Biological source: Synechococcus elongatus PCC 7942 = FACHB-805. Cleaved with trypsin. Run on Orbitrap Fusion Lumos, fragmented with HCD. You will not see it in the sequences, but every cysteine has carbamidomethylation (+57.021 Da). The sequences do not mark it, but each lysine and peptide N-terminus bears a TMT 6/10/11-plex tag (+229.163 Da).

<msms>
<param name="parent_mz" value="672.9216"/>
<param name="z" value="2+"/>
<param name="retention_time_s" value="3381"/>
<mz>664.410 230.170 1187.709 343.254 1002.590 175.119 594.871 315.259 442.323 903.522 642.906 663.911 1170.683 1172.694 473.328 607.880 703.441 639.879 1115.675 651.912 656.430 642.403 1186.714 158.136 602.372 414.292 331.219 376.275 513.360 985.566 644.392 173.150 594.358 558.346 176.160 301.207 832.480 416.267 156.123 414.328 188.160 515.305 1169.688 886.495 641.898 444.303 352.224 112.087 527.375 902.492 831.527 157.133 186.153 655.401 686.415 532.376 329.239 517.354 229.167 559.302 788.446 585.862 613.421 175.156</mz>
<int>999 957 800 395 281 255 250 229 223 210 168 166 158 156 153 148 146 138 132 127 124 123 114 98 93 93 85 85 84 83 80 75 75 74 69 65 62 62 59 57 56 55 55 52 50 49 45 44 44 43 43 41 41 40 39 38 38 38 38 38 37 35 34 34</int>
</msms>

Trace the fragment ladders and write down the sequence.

The precursor at m/z 672.9216, charge 2+, has a neutral mass of 1343.829 Da.

y ladder, read from the C-terminal end, beginning with water plus a proton (19.018):
y1 175.119: +156.101 = R
y2 532.376: +357.257 = K(+229.16)
y4 703.441: +171.065 = possibly G + N (order not shown)
y5 832.480: +129.039 = E
y6 903.522: +71.042 = A
y7 1002.590: +99.068 = V
MH+ - last y ion: 342.25 = L/I with the terminal +229.16

b series read N-terminus first; origin at a proton (1.007):
b1 343.254: +342.247 = L/I with the terminal +229.16
b2 442.323: +99.069 = V
b3 513.360: +71.037 = A
b4 642.403: +129.043 = E

These singly charged ions give only part of the sequence: LVAE[171.065]KR. I and L are not distinguished.

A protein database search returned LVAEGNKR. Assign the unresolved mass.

171.065 = GN (calculated 171.064)
The whole peptide comes to 1343.829 Da, against 1343.829 measured.

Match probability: 0.99
Peak assignments: 112.087 [immonium R-17] | 175.119 [y1] | 230.170 [cleaved tag] | 315.259 [a1] | 343.254 [b1] | 352.224 [y4^2] | 414.328 [a2] | 442.323 [b2] | 513.360 [b3] | 532.376 [y2] | 585.862 [b7^2] | 642.403 [b4] | 663.911 [precursor-18^2] | 664.410 [precursor-17^2] | 686.415 [y4-17] | 703.441 [y4] | 832.480 [y5] | 886.495 [y6-17] | 903.522 [y6] | 985.566 [y7-17] | 1002.590 [y7]